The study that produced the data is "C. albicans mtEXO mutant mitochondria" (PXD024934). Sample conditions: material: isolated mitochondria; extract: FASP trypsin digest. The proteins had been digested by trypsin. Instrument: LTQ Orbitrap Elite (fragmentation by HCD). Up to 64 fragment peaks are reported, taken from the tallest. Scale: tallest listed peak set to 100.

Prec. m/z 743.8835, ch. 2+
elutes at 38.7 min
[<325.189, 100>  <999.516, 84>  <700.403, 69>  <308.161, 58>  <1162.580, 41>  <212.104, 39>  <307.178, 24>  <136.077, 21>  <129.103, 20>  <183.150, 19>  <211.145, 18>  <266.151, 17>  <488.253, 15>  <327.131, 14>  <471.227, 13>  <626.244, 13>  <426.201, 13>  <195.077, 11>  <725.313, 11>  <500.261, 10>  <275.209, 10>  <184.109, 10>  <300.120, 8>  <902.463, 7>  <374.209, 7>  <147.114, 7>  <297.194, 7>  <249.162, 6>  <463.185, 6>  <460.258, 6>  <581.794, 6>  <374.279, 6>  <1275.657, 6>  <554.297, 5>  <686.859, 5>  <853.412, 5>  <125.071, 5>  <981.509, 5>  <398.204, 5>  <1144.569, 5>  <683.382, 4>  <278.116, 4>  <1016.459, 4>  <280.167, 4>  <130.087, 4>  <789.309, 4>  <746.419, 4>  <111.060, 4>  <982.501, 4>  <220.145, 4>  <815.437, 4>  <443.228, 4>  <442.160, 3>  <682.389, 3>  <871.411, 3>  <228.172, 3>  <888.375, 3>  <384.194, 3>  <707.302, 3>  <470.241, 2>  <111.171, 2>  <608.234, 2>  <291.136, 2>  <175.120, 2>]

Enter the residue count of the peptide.
It has 13 residues.

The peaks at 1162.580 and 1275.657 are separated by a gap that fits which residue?
The gap is 113.077, which matches leucine or isoleucine (L/I), residue mass 113.084.

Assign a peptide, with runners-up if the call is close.
NPIYPSDPNDVKK (99%)

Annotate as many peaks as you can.
147.114 is y1, 275.209 is y2, 374.279 is y3, 700.403 is y6, 815.437 is y7, 902.463 is y8, 999.516 is y9, 500.261 is y9^2+, 1162.580 is y10, 581.794 is y10^2+, 1275.657 is y11, 686.859 is y12^2+, 212.104 is b2, 325.189 is b3, 488.253 is b4, 129.103 is y1-18, 130.087 is y1-17, 682.389 is y6-18, 683.382 is y6-17, 981.509 is y9-18, 1144.569 is y10-18, 195.077 is b2-17, 307.178 is b3-18, 308.161 is b3-17, 470.241 is b4-18, 471.227 is b4-17, 184.109 is a2, 297.194 is a3, 460.258 is a4, 183.150 is internal PI-28, 211.145 is internal PI, 228.172 is internal VK, 300.120 is internal PSD, 327.131 is internal DPN, 374.209 is internal PIY, 426.201 is internal PNDV, 442.160 is internal DPND, 463.185 is internal YPSD, 554.297 is internal PNDVK, 626.244 is internal PSDPND, 136.077 is imm Y

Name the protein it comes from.
NADH-ubiquinone oxidoreductase (CAALFM_CR02620CA, Q5A222), residues 147 to 159.